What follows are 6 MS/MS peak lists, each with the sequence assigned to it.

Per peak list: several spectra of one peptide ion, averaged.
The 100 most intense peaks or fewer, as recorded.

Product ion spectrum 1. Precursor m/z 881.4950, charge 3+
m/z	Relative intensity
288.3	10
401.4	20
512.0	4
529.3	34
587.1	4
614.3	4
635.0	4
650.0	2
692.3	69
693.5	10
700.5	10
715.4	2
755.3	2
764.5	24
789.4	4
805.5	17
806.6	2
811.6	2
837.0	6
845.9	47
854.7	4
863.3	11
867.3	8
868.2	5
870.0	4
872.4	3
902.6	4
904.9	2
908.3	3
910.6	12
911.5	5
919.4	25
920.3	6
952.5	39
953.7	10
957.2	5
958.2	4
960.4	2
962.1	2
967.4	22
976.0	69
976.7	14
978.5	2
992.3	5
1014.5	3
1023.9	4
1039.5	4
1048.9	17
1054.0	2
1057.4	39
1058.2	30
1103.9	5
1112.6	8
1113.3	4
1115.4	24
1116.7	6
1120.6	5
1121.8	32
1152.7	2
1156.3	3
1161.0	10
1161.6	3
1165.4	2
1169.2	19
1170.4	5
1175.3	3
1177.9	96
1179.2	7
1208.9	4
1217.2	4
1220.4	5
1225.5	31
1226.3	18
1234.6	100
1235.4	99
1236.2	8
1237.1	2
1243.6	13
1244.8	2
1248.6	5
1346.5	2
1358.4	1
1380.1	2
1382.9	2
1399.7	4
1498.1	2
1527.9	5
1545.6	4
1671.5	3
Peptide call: LLTSRPLETQFIQYFLYQILR
Posterior probability: 0.99
Peak labels:
y2	288.3
y3	401.4
y4	529.3
y5	692.3
b12^2	700.5
b13^2 or b7-NH3	764.5
y6	805.5
y6+i	806.6
b14^2	845.9
b8 or b15-H2O^2	910.6
b15^2	919.4
y7	952.5
b16-H2O^2 or b16-NH3^2	967.4
b16^2	976.0
b17-H2O^2 or b17-NH3^2	1048.9
b17^2	1057.4
b18-H2O^2	1112.6
y8	1115.4
b18^2	1121.8
b19-H2O^2	1169.2
b19^2	1177.9
y19^2	1208.9
y9-H2O or b20-H2O^2	1225.5
b20^2	1234.6
y9	1243.6
b12	1399.7
b13	1527.9

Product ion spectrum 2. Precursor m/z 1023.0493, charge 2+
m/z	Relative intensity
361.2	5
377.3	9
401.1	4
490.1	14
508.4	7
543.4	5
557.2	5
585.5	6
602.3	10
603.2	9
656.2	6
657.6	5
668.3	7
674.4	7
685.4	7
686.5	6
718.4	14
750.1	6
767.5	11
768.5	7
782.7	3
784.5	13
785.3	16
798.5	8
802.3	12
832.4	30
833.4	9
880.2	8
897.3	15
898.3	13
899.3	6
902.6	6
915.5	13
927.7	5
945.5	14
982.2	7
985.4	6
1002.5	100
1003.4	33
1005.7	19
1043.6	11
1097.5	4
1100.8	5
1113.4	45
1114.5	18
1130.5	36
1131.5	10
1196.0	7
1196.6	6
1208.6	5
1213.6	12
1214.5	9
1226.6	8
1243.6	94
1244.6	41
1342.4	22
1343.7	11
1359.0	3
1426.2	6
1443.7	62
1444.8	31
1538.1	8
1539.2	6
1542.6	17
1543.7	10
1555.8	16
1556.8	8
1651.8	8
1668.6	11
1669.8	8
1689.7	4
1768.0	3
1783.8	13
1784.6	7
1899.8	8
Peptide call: LQNFVTVIQGLNDILDDK
Posterior probability: 0.99
Peak labels:
y3	377.3
y4	490.1
b5	602.3
b6-H2O	685.4
y6	718.4
b7-H2O	784.5
b7-NH3	785.3
b7	802.3
y7	832.4
y7+i	833.4
b8-H2O	897.3
y16^2	902.6
b8	915.5
y8	945.5
y9-NH3	985.4
y9	1002.5
y9+i	1003.4
b9	1043.6
y10-NH3	1113.4
y10-NH3+i	1114.5
y10	1130.5
y10+i	1131.5
b11-NH3	1196.6
b11	1213.6
b11+i	1214.5
y11-NH3	1226.6
y11	1243.6
y11+i	1244.6
y12	1342.4
y13	1443.7
y13+i	1444.8
y14	1542.6
y14+i	1543.7
b14	1555.8
b14+i	1556.8
b15-NH3	1651.8
y15	1689.7
b16	1783.8

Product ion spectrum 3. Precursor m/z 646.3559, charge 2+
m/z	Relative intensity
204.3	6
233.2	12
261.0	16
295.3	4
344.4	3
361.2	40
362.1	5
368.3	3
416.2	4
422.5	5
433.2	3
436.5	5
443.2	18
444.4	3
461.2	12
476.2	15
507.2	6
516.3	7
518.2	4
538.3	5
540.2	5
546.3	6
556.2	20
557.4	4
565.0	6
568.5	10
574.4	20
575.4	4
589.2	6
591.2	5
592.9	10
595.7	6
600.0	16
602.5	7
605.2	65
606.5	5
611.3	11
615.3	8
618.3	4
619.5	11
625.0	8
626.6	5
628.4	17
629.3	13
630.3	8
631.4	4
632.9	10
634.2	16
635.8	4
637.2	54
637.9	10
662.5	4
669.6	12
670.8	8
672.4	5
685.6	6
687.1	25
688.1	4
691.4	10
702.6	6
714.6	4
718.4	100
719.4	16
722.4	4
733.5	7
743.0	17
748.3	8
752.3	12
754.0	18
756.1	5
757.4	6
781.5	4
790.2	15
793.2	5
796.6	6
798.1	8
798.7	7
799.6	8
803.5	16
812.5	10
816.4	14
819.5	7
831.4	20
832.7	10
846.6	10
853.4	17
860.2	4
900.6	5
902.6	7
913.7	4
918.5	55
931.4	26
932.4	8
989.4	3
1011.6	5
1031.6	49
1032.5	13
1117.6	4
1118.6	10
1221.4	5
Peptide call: LFLSLLEDWR
Posterior probability: 0.99
Peak labels:
a2	233.2
b2	261.0
y2	361.2
y2+i	362.1
a4	433.2
b4-H2O	443.2
b4-H2O+i	444.4
b4	461.2
y3	476.2
b5-H2O	556.2
b5	574.4
b5+i	575.4
y4	605.2
precursor-H2O^2	637.2
y5	718.4
y5+i	719.4
b7	816.4
y6	831.4
y7	918.5
b8	931.4
b8+i	932.4
y8	1031.6
y8+i	1032.5
b9	1117.6

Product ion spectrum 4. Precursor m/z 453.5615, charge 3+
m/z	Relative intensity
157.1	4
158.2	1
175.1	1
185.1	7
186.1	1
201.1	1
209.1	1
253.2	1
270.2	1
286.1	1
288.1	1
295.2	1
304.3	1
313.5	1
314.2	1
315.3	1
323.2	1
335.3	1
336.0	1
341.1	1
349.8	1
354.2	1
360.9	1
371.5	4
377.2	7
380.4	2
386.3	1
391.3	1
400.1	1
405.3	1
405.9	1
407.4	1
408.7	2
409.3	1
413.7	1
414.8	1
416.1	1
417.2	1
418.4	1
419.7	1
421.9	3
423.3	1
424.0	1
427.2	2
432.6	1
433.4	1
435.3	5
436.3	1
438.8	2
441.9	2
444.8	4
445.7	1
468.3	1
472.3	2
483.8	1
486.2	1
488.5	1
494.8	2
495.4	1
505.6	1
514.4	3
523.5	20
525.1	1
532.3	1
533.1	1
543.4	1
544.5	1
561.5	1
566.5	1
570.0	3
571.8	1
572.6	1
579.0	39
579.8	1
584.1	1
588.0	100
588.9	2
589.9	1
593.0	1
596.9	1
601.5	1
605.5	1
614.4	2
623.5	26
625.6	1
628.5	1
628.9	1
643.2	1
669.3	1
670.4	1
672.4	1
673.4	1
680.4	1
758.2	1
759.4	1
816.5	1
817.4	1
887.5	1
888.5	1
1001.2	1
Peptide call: LAEGTAFHDIER
Posterior probability: 0.99
Peak labels:
b2	185.1
y7-H2O^2	435.3
y8^2	494.8
y9^2	523.5
y10-H2O^2	579.0
y10^2	588.0
y11-H2O^2	614.4
y11^2	623.5

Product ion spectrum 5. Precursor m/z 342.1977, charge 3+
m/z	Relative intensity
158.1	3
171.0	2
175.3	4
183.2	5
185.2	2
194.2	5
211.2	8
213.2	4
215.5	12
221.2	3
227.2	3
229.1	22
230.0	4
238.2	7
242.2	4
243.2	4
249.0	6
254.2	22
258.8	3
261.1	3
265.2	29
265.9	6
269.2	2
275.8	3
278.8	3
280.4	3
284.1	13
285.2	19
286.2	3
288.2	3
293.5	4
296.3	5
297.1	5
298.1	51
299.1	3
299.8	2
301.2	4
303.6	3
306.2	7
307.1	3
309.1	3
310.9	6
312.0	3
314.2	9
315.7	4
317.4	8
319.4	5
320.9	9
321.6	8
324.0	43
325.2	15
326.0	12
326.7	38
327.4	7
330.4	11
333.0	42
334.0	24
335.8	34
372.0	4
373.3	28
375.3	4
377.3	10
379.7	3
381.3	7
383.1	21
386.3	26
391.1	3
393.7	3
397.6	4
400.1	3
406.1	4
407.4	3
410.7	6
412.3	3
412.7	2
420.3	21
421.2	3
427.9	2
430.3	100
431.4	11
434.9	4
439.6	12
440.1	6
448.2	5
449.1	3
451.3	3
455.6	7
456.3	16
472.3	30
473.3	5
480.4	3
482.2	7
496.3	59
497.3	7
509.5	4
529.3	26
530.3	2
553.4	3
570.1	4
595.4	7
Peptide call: RPEIVGPEK
Posterior probability: 0.99
Peak labels:
b2	254.2
y5^2	265.2
b5^2	298.1
b6^2	326.7
y3	373.3
y7^2	386.3
y4	430.3
y4+i	431.4
b4	496.3
b4+i	497.3
y5	529.3
y5+i	530.3
b5	595.4

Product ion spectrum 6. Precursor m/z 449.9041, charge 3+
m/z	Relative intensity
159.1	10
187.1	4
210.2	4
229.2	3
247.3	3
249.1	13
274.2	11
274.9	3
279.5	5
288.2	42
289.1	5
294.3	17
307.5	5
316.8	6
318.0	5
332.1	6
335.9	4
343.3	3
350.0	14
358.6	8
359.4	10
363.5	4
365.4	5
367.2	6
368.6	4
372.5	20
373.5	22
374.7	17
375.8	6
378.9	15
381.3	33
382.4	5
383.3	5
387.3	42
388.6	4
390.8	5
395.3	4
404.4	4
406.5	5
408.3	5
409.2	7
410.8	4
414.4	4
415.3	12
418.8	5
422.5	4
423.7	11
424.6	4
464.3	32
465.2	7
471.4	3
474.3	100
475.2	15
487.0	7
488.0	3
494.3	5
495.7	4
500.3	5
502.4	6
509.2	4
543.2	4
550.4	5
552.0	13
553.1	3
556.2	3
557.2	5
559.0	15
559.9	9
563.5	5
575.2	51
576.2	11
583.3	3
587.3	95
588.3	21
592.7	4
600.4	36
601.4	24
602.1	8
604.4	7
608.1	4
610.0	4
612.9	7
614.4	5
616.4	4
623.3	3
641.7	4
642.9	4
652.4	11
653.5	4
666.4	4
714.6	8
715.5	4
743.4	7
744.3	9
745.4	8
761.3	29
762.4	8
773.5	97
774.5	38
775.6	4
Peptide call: M(+15.99)TTPQWIDIVK
Posterior probability: 0.99
Peak labels:
W immonium	159.1
b2	249.1
b5^2	288.2
y5^2	294.3
b3	350.0
b6^2	381.3
y6^2	387.3
y4	474.3
y4+i	475.2
b9^2	552.0
b5	575.2
b5+i	576.2
y5	587.3
y5+i	588.3
b6-NH3	744.3
b6	761.3
b6+i	762.4
y6	773.5
y6+i	774.5

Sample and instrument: The analysed material came from Schizosaccharomyces pombe. Fragmentation = CID. Fragment tolerance: 0.5 m/z.